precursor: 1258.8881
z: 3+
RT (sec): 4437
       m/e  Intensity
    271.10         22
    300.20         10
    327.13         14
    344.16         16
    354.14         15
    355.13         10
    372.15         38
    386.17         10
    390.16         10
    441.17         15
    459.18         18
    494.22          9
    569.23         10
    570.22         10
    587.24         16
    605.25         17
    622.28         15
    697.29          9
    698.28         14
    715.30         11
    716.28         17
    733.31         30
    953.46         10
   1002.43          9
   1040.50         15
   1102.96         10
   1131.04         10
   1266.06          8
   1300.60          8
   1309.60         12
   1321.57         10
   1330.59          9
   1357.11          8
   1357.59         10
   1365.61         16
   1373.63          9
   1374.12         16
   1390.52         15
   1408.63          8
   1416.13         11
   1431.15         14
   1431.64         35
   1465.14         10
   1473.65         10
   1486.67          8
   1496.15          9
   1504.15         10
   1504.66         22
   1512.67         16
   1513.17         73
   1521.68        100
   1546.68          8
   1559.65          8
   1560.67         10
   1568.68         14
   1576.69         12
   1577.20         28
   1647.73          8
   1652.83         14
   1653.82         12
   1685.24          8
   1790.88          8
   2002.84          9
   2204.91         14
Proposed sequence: NSSTSQQPNTAQNLVSDLLRDDHNQNNGNGEEDY (90%)
Modifications: none; Formula: C150H232N50O65; Mass error: +1.0 ppm; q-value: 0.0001; From protein: Cell division cycle protein 48, putative (EHI_045120, C4LTC5); Residues: 761-794; Taxon: Entamoeba histolytica; Order not fixed by the main ion series: N1-T4, S5-Q6, P8-N9, A11-Q12, N13-V15, S16-D17, L18-D22, H23-Y34
Assignments: 271.10 b3-H2O | 344.16 internal SQQ | 372.15 b4-H2O | 390.16 b4 | 459.18 b5-H2O | 587.24 b6-H2O | 605.25 b6 | 715.30 b7-H2O | 716.28 b7-NH3 | 733.31 b7 | 1102.96 y19²⁺ | 1266.06 y22²⁺ | 1309.60 b24-H2O²⁺ | 1321.57 y23-NH3²⁺ | 1357.11 y24-NH3²⁺ | 1365.61 y24²⁺ | 1373.63 b25-H2O²⁺ | 1390.52 y12 | 1416.13 y25²⁺ | 1431.15 b26-NH3²⁺ | 1512.67 y27-H2O²⁺ | 1513.17 y27-NH3²⁺ | 1521.68 y27²⁺ | 1576.69 y28-H2O²⁺ | 1577.20 y28-NH3²⁺ | 2002.84 y17 | 2204.91 y19

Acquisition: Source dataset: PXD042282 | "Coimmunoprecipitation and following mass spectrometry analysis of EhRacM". The material is from Entamoeba histolytica HM-1:IMSS. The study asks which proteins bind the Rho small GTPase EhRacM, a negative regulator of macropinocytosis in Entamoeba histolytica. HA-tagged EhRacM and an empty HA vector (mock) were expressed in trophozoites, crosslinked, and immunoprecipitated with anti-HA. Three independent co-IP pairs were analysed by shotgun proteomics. Recorded for this sample: strain: HM-1:IMSS; material: trophozoites; genotype: empty vector (pEhEx-HA mock); treatment: DSP crosslinking; medium: BIS medium; extract: anti-HA co-immunoprecipitation eluate. Protein digestion was performed with trypsin. Instrument | Orbitrap Fusion Lumos.